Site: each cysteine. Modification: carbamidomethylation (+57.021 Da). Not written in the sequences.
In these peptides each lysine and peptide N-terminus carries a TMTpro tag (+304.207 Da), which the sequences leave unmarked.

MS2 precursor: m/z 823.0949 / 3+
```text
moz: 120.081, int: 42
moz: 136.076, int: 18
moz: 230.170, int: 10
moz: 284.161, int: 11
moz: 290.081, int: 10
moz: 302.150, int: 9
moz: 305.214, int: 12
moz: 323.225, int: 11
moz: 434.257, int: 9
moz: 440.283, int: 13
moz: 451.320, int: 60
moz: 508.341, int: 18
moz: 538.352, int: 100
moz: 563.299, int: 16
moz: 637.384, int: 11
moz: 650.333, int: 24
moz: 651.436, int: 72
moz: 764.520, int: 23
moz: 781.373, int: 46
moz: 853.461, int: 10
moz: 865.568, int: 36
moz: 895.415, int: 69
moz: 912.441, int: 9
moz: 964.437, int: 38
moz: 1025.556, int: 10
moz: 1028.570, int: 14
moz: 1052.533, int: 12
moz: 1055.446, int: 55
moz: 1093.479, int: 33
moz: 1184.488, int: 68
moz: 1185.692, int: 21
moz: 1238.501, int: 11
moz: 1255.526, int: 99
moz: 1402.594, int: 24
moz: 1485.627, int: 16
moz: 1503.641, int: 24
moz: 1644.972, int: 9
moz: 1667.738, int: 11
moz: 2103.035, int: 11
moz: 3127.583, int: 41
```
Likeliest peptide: EESMNCEAFTVTLISK
Reliability: very strong, 99%
Mods: only the fixed ones
Elemental formula: C94[13C]14H177N21[15N]4O35S2
Mass error: -0.1 ppm
Share of listed intensity explained: 72%
Backbone bonds with an ion: 15 of 15
Protein match: Receptor-type tyrosine-protein phosphatase gamma (Ptprg, F1LP13)
Protein positions: 1264-1279
Order not shown by the fragments: none
Ion assignments: 120.081 [immonium F] | 290.081 [internal-CE] | 305.214 [cleaved tag] | 434.257 [b1+] | 451.320 [y1+] | 538.352 [y2+] | 563.299 [b2+] | 650.333 [b3+] | 651.436 [y3+] | 764.520 [y4+] | 781.373 [b4+] | 865.568 [y5+] | 895.415 [b5+] | 1055.446 [b6+] | 1184.488 [b7+] | 1238.501 [b8-NH3+] | 1255.526 [b8+] | 1402.594 [b9+] | 1485.627 [b10-H2O+] | 1503.641 [b10+]

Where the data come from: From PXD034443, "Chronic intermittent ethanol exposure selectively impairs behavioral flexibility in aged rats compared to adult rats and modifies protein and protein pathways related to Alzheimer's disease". The material is from Rattus norvegicus. Sample details: material: hippocampus; time: aged (70 weeks old at start); tmt mix: ethanol gavage and water gavage rats; fraction: 1. For digestion, trypsin was used. Instrument = Q Exactive HF.